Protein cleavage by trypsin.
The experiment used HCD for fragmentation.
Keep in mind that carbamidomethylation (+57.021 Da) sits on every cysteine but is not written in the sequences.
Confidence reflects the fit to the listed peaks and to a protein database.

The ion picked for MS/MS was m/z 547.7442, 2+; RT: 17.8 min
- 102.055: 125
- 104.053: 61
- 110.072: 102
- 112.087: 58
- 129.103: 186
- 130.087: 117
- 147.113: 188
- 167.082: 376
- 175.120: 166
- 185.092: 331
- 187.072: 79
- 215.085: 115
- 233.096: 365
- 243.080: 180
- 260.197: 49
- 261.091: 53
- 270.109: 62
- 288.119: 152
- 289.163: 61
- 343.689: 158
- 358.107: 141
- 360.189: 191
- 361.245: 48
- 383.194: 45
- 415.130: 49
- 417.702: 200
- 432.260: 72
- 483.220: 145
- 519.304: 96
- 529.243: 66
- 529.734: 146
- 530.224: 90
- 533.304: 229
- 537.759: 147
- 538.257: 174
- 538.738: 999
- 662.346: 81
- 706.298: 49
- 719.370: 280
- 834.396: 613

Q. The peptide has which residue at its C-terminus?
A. Lysine (K)

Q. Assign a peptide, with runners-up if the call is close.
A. EMN[+0.9840]GETREK
Confidence in the match: 0.99

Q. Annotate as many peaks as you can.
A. 538.738 -> precursor-H2O(2+), 834.396 -> y7, 233.096 -> a2, 719.370 -> y6, 533.304 -> y4, 417.702 -> y7(2+), 360.189 -> y6(2+), 147.113 -> y1, 129.103 -> y1-H2O, 243.080 -> b2-H2O, 288.119 -> int. GET, 483.220 -> y8(2+), 358.107 -> b3-H2O, 102.055 -> a1, 130.087 -> y1-NH3, 662.346 -> y5, 187.072 -> int. GE, 432.260 -> y3, 270.109 -> int. GET-H2O, 104.053 -> imm(M), 112.087 -> imm(R-NH3), 261.091 -> b2, 415.130 -> b4-H2O